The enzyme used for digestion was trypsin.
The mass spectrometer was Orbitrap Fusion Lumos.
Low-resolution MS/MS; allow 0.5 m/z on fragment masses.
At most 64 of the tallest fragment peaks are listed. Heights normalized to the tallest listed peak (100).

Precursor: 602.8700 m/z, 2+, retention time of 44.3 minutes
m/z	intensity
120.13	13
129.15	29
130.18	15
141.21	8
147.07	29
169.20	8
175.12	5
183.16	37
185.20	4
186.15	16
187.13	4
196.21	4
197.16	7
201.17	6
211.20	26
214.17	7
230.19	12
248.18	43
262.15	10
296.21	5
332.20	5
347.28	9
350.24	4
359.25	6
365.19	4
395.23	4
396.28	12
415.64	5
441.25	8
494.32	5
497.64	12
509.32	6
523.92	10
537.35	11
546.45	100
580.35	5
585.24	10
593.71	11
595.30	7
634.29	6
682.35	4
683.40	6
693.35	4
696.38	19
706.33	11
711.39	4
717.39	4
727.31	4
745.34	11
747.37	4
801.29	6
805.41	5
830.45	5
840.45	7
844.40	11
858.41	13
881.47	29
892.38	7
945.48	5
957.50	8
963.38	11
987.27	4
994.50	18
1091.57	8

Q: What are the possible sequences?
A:
1. LPIK(cam)TTFVTK, probability 0.90

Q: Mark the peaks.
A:
mz,ion
546.45,y9^2+
248.18,y2
183.16,a2
129.15,y1-H2O
147.07,y1
881.47,y7
211.20,b2
696.38,y6
994.50,y8
858.41,b7
120.13,imm(F)
497.64,y8^2+
230.19,y2-H2O
593.71,precursor-H2O^2+
537.35,y9-H2O^2+
347.28,y3
957.50,b8
441.25,y7^2+
1091.57,y9
595.30,y5
840.45,b7-H2O
509.32,b4
683.40,a6
494.32,y4
296.21,a3
830.45,a7
693.35,b6-H2O
711.39,b6

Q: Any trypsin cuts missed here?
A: The peptide contains none.